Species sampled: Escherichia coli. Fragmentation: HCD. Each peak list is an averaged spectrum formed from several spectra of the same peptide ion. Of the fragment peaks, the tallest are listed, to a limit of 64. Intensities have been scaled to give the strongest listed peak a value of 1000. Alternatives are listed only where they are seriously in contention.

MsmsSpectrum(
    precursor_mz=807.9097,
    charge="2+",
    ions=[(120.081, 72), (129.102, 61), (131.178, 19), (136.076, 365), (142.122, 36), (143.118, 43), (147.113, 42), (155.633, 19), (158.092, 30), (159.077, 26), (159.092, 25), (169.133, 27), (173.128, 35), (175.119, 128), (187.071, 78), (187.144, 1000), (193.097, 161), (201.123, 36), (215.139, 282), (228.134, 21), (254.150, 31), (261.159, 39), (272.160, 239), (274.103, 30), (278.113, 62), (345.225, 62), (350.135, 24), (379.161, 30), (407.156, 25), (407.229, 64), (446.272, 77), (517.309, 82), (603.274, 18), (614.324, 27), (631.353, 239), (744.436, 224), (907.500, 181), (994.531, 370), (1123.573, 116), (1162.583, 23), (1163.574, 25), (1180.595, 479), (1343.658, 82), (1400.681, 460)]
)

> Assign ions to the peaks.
{"175.119": "y1 +R", "345.225": "y3 +GL", "446.272": "y4 +T", "517.309": "y5 +A", "631.353": "y6 +N", "744.436": "y7 +I", "907.500": "y8 +Y", "994.531": "y9 +S", "1123.573": "y10 +E", "1180.595": "y11 +G", "1343.658": "y12 +Y", "1400.681": "y13 +G", "215.139": "b2 +TI", "272.160": "b3 +G", "158.092": "y1-NH3", "614.324": "y6-NH3", "1162.583": "y11-H2O", "1163.574": "y11-NH3", "254.150": "b3-H2O", "603.274": "b6-H2O", "187.144": "a2", "159.077": "int TG", "187.071": "int GE", "228.134": "int IN", "274.103": "int GES", "278.113": "int GYG", "350.135": "int YGE", "407.156": "int GYGE", "136.076": "immonium Y"}

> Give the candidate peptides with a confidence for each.
  TIGYGESYINATGLR (prob. 0.99)

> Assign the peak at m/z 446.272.
The signal at m/z 446.272 is annotated y4: the last 4 residues (TGLR), charge 1+.

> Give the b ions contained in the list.
b2 and b3.

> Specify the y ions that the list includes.
y1, y3, y4, y5, y6, y7, y8, y9, y10, y11, y12 and y13.